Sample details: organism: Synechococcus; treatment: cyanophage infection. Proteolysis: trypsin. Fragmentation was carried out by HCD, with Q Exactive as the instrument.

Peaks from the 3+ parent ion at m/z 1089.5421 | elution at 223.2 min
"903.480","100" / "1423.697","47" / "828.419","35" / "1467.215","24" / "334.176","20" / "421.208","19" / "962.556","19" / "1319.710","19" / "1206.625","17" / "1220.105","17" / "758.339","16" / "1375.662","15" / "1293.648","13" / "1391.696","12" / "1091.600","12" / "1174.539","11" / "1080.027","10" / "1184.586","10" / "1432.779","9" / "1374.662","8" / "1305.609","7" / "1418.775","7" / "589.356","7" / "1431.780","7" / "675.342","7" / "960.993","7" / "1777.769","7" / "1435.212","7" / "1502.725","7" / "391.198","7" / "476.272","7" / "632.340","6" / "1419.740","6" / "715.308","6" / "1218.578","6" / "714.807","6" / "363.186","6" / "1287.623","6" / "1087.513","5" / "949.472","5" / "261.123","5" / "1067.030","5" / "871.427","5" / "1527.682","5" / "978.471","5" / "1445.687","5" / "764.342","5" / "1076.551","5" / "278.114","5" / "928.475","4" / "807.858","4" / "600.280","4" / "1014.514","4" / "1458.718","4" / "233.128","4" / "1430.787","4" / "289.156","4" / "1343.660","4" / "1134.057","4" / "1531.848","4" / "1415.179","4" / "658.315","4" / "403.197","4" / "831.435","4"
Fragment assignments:
m/z 363.186: y3
m/z 476.272: y4
m/z 589.356: y5
m/z 962.556: y8
m/z 1091.600: y9
m/z 1206.625: y10
m/z 1319.710: y11
m/z 1418.775: y12
m/z 1076.551: y18²⁺
m/z 1134.057: y19²⁺
m/z 1184.586: y20²⁺
m/z 1220.105: y21²⁺
m/z 1293.648: y22²⁺
m/z 1423.697: y24²⁺
m/z 1467.215: y25²⁺
m/z 978.471: y25³⁺
m/z 334.176: b3
m/z 421.208: b4
m/z 1777.769: b15
m/z 1391.696: y24-CH4SO²⁺
m/z 1415.179: y24-NH3²⁺
m/z 1435.212: y25-CH4SO²⁺
m/z 403.197: b4-H2O
m/z 233.128: internal-PY-CO
m/z 261.123: internal-PY
Likeliest peptide: GYISPYFATDTERM(ox)EAVLDEPYILLTDK, fairly confident, 90%
Chemical formula: C148H224N32O49S | Monoisotopic mass: 3265.5741 Da | Measured neutral mass: 3265.604 Da | Order not shown by the fragments: G1-I3, P5-Y6, T11-E15, P21-I23, T26-K28